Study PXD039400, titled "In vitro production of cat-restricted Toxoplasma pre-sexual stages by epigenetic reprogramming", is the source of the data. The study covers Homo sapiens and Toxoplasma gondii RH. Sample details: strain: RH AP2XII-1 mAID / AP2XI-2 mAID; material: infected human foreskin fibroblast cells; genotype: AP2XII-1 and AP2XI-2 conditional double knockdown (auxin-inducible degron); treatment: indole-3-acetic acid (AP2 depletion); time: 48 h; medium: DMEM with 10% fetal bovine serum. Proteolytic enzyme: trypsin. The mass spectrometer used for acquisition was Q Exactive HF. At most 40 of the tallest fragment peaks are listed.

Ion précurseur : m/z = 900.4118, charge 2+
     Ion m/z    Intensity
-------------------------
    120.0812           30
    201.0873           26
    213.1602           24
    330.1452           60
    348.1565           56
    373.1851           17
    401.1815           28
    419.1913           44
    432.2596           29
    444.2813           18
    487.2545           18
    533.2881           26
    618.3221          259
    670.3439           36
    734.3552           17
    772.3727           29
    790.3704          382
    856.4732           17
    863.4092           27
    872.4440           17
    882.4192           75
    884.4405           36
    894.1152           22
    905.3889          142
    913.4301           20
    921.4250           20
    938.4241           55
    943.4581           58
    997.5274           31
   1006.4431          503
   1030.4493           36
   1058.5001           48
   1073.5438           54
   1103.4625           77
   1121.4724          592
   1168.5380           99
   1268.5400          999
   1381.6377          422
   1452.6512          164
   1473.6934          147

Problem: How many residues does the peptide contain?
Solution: Its length is 17 residues.

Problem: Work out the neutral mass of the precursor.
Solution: 1798.809 Da = 2 × (m/z − 1.00728).

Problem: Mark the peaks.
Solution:
* 120.0812 = immonium F
* 201.0873 = b2
* 330.1452 = b3-H2O
* 348.1565 = b3
* 401.1815 = b4-H2O
* 419.1913 = b4
* 432.2596 = y4
* 618.3221 = y6
* 790.3704 = y8
* 905.3889 = y9
* 1006.4431 = y10
* 1103.4625 = y11-H2O
* 1121.4724 = y11
* 1268.5400 = y12
* 1381.6377 = y13
* 1452.6512 = y14

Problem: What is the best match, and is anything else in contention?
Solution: EAFALFDTDGDGEISGR
Estimated probability: 99%
Lower-ranked matches: n/a

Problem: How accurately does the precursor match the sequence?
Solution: With a calculated m/z of 900.4078, the error comes to +4.5 ppm.

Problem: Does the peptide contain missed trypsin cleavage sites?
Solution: None were missed.

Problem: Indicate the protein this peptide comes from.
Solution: Calmodulin (BN1205_016670, A0A0F7UZ05, Toxoplasma gondii), residues 9 to 25.